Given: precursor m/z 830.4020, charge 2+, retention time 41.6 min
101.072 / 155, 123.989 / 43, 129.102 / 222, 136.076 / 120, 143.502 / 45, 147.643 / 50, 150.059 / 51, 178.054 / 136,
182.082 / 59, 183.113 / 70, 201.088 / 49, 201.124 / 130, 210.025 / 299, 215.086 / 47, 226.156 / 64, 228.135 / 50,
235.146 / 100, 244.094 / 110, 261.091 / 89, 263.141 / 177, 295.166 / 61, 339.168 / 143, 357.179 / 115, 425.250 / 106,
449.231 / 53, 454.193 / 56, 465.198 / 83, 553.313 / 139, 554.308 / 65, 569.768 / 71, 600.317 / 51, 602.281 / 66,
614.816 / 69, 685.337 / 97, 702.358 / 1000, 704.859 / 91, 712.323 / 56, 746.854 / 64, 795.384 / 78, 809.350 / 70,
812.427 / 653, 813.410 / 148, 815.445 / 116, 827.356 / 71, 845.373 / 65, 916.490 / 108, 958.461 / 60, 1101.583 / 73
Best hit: EVQDSGQTIPKAQQM
Certainty: 0.90
Not ruled out: none
Mods: none
Chemical formula: C68H114N20O26S
Mass error: -2.4 ppm
Explained intensity: 44%
Bonds covered: 6 of 14
Taxon: Homo sapiens
Termini: one end was not made by the enzyme
Order not shown by the fragments: E1-Q3, D4-S5, G6-Q7, P10-Q14
Peak identities: 101.072 imm Q, 150.059 y1, 201.124 a2, 261.091 y2-17, 339.168 b3-18, 357.179 b3, 425.250 internal PKAQ, 454.193 b4-18, 553.313 internal PKAQQ, 685.337 y6-17, 702.358 y6, 815.445 y7, 827.356 b8-18, 845.373 b8, 916.490 y8, 958.461 b9, 1101.583 y10

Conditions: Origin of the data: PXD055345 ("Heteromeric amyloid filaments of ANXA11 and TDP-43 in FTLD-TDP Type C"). The specimen is from Homo sapiens. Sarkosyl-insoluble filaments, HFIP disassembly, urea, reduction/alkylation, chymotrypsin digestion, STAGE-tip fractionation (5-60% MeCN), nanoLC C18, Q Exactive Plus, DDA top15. Sample details: material: prefrontal cortex, sarkosyl-insoluble filament extract; clinical group: FTLD-TDP type C; extract: sarkosyl-insoluble, chymotrypsin digest; fraction: 1. Proteins were cut into peptides with chymotrypsin. Fragmentation by HCD; spectra measured on Q Exactive Plus.